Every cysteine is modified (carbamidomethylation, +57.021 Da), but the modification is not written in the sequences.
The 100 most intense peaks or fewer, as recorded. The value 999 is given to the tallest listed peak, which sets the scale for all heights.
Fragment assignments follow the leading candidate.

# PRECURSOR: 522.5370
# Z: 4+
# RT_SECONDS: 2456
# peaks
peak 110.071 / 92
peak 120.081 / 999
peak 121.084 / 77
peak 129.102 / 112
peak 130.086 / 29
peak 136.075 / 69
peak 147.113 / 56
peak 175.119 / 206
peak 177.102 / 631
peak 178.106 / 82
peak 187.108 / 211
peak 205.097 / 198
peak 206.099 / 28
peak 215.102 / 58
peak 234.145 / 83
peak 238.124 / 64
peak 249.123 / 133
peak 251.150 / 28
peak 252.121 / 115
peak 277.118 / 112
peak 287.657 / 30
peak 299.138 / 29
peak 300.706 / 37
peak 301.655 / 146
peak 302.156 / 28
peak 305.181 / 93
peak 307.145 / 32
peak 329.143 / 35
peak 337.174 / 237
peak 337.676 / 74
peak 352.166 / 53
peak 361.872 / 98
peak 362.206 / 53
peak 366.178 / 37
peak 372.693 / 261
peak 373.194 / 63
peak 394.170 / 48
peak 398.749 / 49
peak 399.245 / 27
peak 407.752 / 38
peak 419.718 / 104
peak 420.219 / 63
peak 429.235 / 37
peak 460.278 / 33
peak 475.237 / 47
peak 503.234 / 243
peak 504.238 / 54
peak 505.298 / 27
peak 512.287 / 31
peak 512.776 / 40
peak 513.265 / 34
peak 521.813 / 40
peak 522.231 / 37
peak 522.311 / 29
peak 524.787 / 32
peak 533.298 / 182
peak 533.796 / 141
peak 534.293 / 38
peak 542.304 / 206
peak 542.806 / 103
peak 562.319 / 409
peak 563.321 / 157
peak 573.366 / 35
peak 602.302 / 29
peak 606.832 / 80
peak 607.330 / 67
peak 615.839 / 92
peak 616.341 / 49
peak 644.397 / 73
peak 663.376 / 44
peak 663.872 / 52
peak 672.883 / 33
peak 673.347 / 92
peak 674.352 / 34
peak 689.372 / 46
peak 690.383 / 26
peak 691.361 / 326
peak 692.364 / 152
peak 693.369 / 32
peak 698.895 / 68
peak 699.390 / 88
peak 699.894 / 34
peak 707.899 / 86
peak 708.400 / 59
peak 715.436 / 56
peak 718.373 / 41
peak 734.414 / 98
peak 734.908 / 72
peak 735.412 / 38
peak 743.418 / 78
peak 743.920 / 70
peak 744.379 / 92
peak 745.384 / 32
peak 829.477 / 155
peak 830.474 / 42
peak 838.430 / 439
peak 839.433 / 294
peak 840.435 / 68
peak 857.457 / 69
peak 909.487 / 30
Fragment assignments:
175.119 y_1
300.706 y_4^2
715.436 y_5
407.752 y_6^2
542.304 y_9^2
361.872 y_9^3
615.839 y_10^2
707.899 y_12^2
743.418 y_13^2
251.150 b_2
366.178 b_3
503.234 b_4
252.121 b_4^2
602.302 b_5
301.655 b_5^2
673.347 b_6
337.174 b_6^2
744.379 b_7
372.693 b_7^2
857.457 b_8
429.235 b_8^2
398.749 y_6-H2O^2
399.245 y_6-NH3^2
533.298 y_9-H2O^2
606.832 y_10-H2O^2
663.376 y_11-H2O^2
663.872 y_11-NH3^2
698.895 y_12-H2O^2
699.390 y_12-NH3^2
734.414 y_13-H2O^2
475.237 a_4
187.108 internal DV-CO
215.102 internal DV
110.071 immonium H
120.081 immonium F
121.084 immonium F+i
302.156 b_5^2+i
337.676 b_6^2+i
362.206 y_9^3+i
373.194 b_7^2+i
504.238 b_4+i
533.796 y_9-H2O^2+i
534.293 y_9-H2O^2+2i
542.806 y_9^2+i
607.330 y_10-H2O^2+i
616.341 y_10^2+i
674.352 b_6+i
699.894 y_12-NH3^2+i
708.400 y_12^2+i
743.920 y_13^2+i
745.384 b_7+i
Putative peptide: HLDHVAALFPGDVDRLRR [high, 99%]
Mods: none
Formula: C92H147N31O25
Calculated monoisotopic mass: 2086.1184 Da
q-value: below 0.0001
Observed mass: 2086.119 Da
Stretches of unproven order: H1-L2, P10-D12, R15-R17
Probable second peptide in the scan: GFFEGSIASK, 2+, precursor 521.76. Ions: y_1 147.113, b_2 205.097, y_2 234.145, y_3 305.181, b_3 352.166, y_5 505.298, y_6 562.319, y_7 691.361, y_8 838.430

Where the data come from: Organisms in this study: Homo sapiens and Mus musculus. Recorded for this sample: strain: C57BL/6; material: cerebellum; genotype: Sacs knockout; extract: whole tissue lysate (8 M urea); method: Orbitrap Exploris 480. Proteolysis was carried out with trypsin. Fragmentation was carried out by HCD.